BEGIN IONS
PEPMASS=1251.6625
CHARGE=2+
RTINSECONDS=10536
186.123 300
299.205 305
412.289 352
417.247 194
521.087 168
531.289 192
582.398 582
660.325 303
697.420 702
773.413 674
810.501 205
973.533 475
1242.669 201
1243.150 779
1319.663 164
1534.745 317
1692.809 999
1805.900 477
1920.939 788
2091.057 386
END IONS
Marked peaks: y4 = 417.247; y5 +N = 531.289; y6 +E = 660.325; y7 +L = 773.413; y9 +SI = 973.533; y12 +SC[Carbamidomethyl]V = 1319.663; y14 +TN = 1534.745; y16 +GT = 1692.809; y17 +L = 1805.900; y18 +D = 1920.939; y20 +GI = 2091.057; b2 +GK = 186.123; b3 +I = 299.205; b4 +I = 412.289; b6 +GI = 582.398; b7 +D = 697.420; b8 +L = 810.501; precursor-H2O++ = 1242.669; precursor-NH3++ = 1243.150
What it could be:
- GKIIGIDLGTTNSC[Carbamidomethyl]VSILENGNVK | 99%
Formula: C106H184N30O37S | Monoisotopic mass: 2501.3159 Da | Matched intensity: 98% | Backbone bonds with an ion: 13 of 23 | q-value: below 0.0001 | Source protein: Chaperone protein DnaK (dnaK, Q88DU2) | Residues: 2-25 | Species: Pseudomonas putida

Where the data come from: Sampled organism(s): Pseudomonas putida KT2440. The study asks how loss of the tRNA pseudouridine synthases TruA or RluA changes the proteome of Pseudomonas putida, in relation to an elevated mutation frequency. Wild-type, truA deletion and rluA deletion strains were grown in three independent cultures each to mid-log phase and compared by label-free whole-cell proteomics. Conditions of this sample: strain: PaW85 (KT2440 isogenic); material: whole cells; genotype: truA deletion; medium: M9 glucose + casamino acids; time: mid-log phase. Proteins were digested with trypsin. MS used: LTQ Orbitrap XL.